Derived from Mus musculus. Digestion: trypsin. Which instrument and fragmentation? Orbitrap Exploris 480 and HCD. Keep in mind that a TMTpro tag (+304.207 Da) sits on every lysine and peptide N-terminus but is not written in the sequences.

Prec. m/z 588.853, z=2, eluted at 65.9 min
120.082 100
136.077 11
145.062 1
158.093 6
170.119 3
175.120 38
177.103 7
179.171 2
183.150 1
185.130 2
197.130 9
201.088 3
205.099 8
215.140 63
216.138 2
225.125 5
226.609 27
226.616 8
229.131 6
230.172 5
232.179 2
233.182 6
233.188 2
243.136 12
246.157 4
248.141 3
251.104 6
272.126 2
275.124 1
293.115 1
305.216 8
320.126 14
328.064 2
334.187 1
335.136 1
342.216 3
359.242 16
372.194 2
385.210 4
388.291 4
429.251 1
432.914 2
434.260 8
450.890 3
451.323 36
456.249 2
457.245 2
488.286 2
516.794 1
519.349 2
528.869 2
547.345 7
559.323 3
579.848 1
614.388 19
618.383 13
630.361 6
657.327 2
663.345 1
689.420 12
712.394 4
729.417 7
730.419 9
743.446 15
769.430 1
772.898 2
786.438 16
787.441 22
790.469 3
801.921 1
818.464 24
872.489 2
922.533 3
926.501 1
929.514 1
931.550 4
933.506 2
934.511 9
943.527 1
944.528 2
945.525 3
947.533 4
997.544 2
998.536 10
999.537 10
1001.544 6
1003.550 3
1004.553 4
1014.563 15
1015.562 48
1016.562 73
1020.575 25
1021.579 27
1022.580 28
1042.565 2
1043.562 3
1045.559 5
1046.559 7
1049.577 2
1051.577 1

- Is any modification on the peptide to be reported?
  None to report.

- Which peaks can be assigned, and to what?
  y1 +R (175.120) | y2 +A (246.157) | y3 +L (359.242) | y4 +E (488.286) | y5 +A (559.323) | y6 +A (630.361) | y7 +L (743.446) | b1 +E (434.260) | b2 +L (547.345) | b3 +A (618.383) | b4 +A (689.420) | b5 +E (818.464) | b6 +L (931.550) | y1-NH3 (158.093) | y2-NH3 (229.131) | y3-NH3 (342.216) | a2 (519.349) | a5 (790.469) | precursor-H2O++ (579.848) | cleaved tag (305.216)

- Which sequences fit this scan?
    ELAAELAR: 0.99

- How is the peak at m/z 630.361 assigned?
  Assignment for m/z 630.361: y6, i.e. the last 6 residues (AAELAR), charge 1+.